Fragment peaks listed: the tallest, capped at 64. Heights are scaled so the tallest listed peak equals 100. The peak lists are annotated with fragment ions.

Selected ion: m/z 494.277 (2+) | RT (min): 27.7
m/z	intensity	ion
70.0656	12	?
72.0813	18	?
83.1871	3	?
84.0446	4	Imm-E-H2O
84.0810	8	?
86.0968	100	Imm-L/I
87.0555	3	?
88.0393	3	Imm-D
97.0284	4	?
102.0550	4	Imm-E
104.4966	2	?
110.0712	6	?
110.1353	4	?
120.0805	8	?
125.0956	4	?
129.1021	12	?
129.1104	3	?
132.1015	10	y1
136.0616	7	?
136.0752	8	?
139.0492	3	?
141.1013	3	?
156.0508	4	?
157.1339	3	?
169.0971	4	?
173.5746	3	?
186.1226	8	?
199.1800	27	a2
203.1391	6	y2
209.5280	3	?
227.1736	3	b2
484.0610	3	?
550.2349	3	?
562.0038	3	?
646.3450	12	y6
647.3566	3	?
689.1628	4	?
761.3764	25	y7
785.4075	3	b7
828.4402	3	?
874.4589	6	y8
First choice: LLDERSAAL 0.99
Molecular formula: C42H74N12O15 | Explained intensity: 57% | Bonds covered: 5 of 8 | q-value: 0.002 | Protein match: Dual specificity protein phosphatase 1 (DUSP1, P28562) | Measured neutral mass: 986.539 Da

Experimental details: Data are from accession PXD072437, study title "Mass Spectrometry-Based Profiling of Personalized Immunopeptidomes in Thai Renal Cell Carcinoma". Source organism: Homo sapiens. Protease digestion: not performed. The measurements were made on Q Exactive HF.